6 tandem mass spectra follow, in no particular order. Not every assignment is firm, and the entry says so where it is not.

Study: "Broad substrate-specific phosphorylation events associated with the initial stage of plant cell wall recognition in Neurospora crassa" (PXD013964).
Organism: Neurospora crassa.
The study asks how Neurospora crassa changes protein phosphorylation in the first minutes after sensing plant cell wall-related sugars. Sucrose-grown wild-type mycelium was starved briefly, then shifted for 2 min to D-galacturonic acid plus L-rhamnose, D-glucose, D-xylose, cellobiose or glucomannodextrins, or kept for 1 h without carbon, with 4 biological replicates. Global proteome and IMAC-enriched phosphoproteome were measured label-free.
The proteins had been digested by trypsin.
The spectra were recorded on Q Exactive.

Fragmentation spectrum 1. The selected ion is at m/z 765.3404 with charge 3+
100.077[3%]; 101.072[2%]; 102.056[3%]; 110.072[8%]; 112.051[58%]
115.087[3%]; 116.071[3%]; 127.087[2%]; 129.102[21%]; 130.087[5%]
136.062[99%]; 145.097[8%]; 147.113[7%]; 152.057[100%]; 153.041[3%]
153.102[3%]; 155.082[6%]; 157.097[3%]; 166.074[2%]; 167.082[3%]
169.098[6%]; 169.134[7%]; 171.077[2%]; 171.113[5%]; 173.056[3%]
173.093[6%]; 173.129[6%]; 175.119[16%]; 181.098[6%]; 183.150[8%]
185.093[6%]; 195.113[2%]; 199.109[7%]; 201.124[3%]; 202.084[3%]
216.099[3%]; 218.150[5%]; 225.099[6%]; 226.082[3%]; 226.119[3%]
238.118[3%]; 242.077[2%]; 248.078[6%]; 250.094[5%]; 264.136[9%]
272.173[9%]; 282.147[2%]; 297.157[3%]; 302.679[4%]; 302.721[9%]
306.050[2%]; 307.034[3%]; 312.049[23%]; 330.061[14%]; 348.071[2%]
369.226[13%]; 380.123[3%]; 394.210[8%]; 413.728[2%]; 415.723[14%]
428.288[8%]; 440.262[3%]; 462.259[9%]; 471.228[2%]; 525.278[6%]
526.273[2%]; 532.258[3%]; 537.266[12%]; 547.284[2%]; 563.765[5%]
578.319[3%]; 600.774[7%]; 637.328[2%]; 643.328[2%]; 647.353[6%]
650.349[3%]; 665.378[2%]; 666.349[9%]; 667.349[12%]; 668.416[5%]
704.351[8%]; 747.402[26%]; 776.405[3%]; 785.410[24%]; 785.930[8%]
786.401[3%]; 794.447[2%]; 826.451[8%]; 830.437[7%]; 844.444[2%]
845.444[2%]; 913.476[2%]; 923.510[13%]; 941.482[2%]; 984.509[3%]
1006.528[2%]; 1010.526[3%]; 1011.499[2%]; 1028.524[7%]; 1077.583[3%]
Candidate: ATNTGRTT[+79.9663]PSTPTT[+79.9663]PLSSTSR
Probability: 40%
Other candidates: ATNTGRTTPST[+79.9663]PTT[+79.9663]PLSSTSR, 15%; ATNTGRTTPS[+79.9663]TPTT[+79.9663]PLSSTSR, 10%; ATNTGRT[+79.9663]TPSTPTT[+79.9663]PLSSTSR, 10%; something else, 25%
Assignments for the first candidate:
747.402  y7
175.119  y1
415.723  y8-H3PO4 2+
537.266  y5
145.097  a2
830.437  y8-H3PO4
155.082  b2-H2O
173.093  b2
563.765  y10 2+
650.349  y6

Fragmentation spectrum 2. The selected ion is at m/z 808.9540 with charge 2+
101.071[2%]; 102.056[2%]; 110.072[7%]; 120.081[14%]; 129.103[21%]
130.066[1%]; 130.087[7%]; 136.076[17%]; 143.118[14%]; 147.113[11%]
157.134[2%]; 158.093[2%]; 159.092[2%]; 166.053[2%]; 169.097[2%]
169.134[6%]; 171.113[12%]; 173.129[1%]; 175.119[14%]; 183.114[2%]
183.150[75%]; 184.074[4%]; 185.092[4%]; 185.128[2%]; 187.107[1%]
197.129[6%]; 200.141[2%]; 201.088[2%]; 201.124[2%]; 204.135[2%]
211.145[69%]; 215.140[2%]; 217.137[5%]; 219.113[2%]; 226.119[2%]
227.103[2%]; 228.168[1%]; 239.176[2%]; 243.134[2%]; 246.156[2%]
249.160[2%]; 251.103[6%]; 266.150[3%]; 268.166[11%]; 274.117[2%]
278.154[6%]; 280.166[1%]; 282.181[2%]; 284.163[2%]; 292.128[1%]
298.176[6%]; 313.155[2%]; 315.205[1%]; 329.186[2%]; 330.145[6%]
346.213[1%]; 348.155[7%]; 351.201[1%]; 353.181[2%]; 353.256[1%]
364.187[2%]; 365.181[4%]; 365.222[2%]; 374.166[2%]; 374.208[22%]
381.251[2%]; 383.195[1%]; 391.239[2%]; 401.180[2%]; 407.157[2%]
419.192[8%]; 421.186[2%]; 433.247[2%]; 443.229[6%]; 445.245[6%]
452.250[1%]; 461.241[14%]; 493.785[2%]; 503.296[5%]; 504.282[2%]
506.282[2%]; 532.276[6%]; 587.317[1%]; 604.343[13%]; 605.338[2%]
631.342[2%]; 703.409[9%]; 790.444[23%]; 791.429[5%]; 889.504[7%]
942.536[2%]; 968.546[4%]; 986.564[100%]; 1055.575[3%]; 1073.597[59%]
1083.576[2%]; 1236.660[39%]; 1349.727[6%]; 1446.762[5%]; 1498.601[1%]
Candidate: AVPLYSPVSVTGTVAR
Probability: 99%
Precursor mass error: +0.1 ppm
Share of listed intensity explained: 74%
Bond coverage: 12 of 15
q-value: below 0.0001
Order not shown by the fragments: A1-V2, G12-V14
Assignments:
986.564  y10
183.150  int PL-CO
211.145  int PL
1073.597  y11
1236.660  y12
790.444  y8
374.208  int PLY
136.076  immonium Y
143.118  a2
175.119  y1
461.241  int PLYS
604.343  y6
171.113  b2
268.166  b3
703.409  y7
348.155  int YSP
889.504  y9
330.145  int YSP-H2O
251.103  int YS
169.134  int VP-CO
197.129  int VP
503.296  y5
185.092  int SP
968.546  y10-H2O
266.150  int SPV-H2O
1055.575  y11-H2O
381.251  b4
493.785  y10 2+
169.097  int VS-H2O
364.187  int LYS
158.093  y1-NH3
201.124  int VT
284.163  int SPV
183.114  int VT-H2O
246.156  y2
631.342  b6
353.256  a4
587.317  y6-NH3
173.129  int VT-CO
187.107  int VS

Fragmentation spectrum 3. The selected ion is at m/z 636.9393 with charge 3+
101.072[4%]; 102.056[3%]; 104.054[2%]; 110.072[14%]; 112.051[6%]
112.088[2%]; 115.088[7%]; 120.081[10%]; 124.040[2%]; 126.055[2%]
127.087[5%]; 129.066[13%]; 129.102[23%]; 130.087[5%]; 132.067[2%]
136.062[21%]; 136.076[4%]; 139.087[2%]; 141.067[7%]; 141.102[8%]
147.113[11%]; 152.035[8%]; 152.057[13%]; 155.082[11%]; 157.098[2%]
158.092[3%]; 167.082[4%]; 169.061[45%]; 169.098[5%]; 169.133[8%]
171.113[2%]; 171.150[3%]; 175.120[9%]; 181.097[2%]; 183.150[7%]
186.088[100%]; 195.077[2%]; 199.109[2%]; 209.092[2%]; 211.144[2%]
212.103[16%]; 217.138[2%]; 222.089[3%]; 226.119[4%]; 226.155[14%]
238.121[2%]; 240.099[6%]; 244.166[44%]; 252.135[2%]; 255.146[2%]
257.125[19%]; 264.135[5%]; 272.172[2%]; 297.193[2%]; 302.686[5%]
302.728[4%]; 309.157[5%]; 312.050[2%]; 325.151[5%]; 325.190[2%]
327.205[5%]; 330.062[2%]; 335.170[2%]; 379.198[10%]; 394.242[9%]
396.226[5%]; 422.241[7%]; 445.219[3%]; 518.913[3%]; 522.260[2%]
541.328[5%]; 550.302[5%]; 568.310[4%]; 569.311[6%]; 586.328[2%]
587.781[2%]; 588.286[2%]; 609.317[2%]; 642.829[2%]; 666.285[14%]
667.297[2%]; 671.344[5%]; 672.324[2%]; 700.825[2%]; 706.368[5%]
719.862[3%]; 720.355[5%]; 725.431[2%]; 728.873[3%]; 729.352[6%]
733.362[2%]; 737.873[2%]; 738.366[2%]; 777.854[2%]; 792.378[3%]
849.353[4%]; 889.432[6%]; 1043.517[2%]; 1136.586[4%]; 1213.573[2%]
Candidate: GQAPGGPIFHNS[+79.9663]PGST[+79.9663]PK
Probability: 85%
Other candidates: GQAPGGPIFHNS[+79.9663]PGS[+79.9663]TPK, 10%
Precursor mass error: -0.4 ppm
Share of listed intensity explained: 60%
Bond coverage: 5 of 17
Order not shown by the fragments: G1-Q2, P4-S12, P13-T16
Assignments for the first candidate:
186.088  b2
169.061  b2-NH3
244.166  y2
129.102  y1-H2O
257.125  b3
212.103  int PGG
110.072  immonium H
226.155  y2-H2O
666.285  y6
147.113  y1
155.082  int PG
120.081  immonium F
141.102  int AP-CO
422.241  int PGGPI
183.150  int PI-CO
569.311  int PGGPIF
240.099  b3-NH3
130.087  y1-NH3
127.087  int PG-CO
309.157  int PGGP
327.205  y3-H3PO4
169.098  int AP
226.119  int APG
568.310  y6-H3PO4
101.072  immonium Q
849.353  y8-H3PO4
158.092  a2
211.144  int PI
777.854  y15-H3PO4 2+
609.317  int PIFHN
700.825  y13-H3PO4 2+
325.190  int GGPI

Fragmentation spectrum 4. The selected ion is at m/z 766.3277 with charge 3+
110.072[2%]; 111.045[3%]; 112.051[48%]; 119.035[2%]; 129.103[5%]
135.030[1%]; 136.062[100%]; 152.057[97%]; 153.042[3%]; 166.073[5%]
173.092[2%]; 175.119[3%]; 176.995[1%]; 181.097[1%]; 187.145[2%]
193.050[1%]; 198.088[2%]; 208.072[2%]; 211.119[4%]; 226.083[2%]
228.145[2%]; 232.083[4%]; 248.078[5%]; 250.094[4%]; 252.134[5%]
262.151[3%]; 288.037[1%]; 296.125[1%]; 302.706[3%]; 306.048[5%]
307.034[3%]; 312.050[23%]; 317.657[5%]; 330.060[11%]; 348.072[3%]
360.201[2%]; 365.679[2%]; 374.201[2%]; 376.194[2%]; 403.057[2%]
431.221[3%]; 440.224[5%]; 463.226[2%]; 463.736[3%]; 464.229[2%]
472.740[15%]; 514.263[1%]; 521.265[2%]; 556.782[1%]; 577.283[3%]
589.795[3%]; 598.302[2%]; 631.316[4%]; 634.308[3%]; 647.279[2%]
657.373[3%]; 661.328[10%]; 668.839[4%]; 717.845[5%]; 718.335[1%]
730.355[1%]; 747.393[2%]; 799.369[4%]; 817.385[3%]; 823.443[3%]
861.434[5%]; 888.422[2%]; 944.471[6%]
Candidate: ARPDHGLNT[+79.9663]PATASS[+79.9663]PTSNSR
Probability: 90%
Other candidates: ARPDHGLNT[+79.9663]PATAS[+79.9663]SPTSNSR, 5%
Precursor mass error: -1.0 ppm
Share of listed intensity explained: 18%
Bond coverage: 11 of 20
Order not shown by the fragments: A1-R2, P3-D4, T9-S15, P16-T17
Assignments for the first candidate:
472.740  b9-H3PO4 2+
661.328  y6
944.471  b9-H3PO4
440.224  b4
861.434  b8
317.657  b6 2+
211.119  b2-NH3
175.119  y1
431.221  b8 2+
817.385  y8-H3PO4
262.151  y2
634.308  b6
577.283  b5
888.422  y9-H3PO4
747.393  b7
376.194  y3
228.145  b2
374.201  b7 2+
110.072  immonium H
463.226  y4
521.265  b10-H3PO4 2+
556.782  b11-H3PO4 2+

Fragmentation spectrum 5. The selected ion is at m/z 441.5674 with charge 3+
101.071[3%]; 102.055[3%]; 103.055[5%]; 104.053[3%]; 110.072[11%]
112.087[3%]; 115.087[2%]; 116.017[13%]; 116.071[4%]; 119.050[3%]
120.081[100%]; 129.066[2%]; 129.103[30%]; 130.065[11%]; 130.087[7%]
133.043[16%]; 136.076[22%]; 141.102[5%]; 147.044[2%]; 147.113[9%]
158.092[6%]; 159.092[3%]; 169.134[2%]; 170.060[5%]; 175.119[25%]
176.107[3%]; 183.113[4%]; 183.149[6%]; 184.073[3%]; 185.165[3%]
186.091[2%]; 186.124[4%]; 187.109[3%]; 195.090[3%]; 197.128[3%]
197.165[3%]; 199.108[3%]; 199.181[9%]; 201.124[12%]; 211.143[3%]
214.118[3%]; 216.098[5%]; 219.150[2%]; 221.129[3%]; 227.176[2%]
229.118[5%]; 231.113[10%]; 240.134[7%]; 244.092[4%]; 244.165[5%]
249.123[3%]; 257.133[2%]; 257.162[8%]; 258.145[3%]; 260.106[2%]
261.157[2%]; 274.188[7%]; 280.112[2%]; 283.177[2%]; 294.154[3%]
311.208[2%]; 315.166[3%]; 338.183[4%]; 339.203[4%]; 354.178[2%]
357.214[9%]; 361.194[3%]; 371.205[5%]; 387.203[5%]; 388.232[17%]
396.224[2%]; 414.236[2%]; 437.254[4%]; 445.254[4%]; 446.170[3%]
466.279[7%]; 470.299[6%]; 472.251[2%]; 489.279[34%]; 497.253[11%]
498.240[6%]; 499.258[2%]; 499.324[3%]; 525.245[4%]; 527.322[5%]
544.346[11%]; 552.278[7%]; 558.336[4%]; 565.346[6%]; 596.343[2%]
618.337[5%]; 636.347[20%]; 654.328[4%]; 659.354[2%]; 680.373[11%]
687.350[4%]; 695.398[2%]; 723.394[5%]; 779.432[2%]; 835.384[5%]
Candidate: KLDLGC[+57.0215]FTNVR
Probability: 99%
Precursor mass error: -0.7 ppm
Share of listed intensity explained: 43%
Bond coverage: 8 of 10
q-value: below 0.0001
Order not shown by the fragments: K1-D3
Assignments:
120.081  immonium F
489.279  y4
175.119  y1
636.347  y5
388.232  y3
133.043  immonium C(cam)
357.214  b3
257.162  y2-NH3
274.188  y2
470.299  b4
158.092  y1-NH3
618.337  y5-H2O
371.205  y3-NH3
527.322  b5
835.384  y7-H2O
687.350  b6
339.203  b3-H2O
315.166  int TNV
499.324  a5
112.087  immonium R-NH3
446.170  int DLGC[+57.0215]
659.354  a6
472.251  y4-NH3

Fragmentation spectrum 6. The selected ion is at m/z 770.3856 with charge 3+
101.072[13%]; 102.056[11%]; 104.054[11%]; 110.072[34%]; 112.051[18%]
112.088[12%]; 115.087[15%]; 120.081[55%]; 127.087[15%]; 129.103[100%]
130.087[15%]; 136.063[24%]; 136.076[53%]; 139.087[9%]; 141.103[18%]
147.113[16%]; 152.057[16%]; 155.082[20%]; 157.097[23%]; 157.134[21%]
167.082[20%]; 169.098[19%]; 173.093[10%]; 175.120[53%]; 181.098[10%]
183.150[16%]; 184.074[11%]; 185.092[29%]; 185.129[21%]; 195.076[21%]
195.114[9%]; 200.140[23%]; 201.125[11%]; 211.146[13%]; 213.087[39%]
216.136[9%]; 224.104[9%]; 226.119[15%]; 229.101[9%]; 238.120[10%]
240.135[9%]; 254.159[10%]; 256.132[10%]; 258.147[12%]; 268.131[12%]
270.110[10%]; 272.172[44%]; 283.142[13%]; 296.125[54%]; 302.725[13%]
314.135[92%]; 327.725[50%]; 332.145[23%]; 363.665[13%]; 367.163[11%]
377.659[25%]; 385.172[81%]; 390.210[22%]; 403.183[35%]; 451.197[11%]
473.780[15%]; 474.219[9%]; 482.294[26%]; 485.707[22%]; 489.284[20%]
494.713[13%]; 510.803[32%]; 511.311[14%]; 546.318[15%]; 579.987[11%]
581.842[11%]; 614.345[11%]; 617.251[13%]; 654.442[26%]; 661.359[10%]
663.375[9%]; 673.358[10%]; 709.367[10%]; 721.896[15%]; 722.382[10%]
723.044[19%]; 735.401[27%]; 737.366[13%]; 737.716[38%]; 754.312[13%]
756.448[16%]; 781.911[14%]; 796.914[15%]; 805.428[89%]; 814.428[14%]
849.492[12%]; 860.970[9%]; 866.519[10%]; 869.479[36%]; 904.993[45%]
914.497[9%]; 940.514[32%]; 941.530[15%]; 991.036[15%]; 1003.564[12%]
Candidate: [+42.0106]-STTAAKAS[+79.9663]GSYAAGPPDILRPR
Probability: 85%
Other candidates: something else, 15%
Precursor mass error: +5.9 ppm
Share of listed intensity explained: 49%
Bond coverage: 14 of 21
Order not shown by the fragments: S1-T3, K6-A7, G9-S10, P16-D17, I18-R20
Assignments:
314.135  b3-H2O
805.428  y16-H3PO4 2+
385.172  b4-H2O
175.120  y1
136.076  immonium Y
327.725  y5 2+
904.993  y18-H3PO4 2+
272.172  y2
213.087  b2-H2O
737.716  prec-H3PO4 3+
869.479  y17-H3PO4 2+
403.183  b4
510.803  y9 2+
940.514  y19-H3PO4 2+
735.401  y14 2+
654.442  y5
482.294  y8 2+
200.140  int AK
332.145  b3
155.082  int GP
127.087  int GP-CO
226.119  int AGP
473.780  y8-NH3 2+
546.318  y10 2+
991.036  y20-H3PO4 2+
849.492  y7-NH3
112.088  immonium R-NH3
1003.564  y9-NH3
581.842  y11 2+
367.163  int GPPD
102.056  a1
866.519  y7
173.093  int TA
673.358  b7
663.375  y12 2+
195.114  int PP
474.219  b5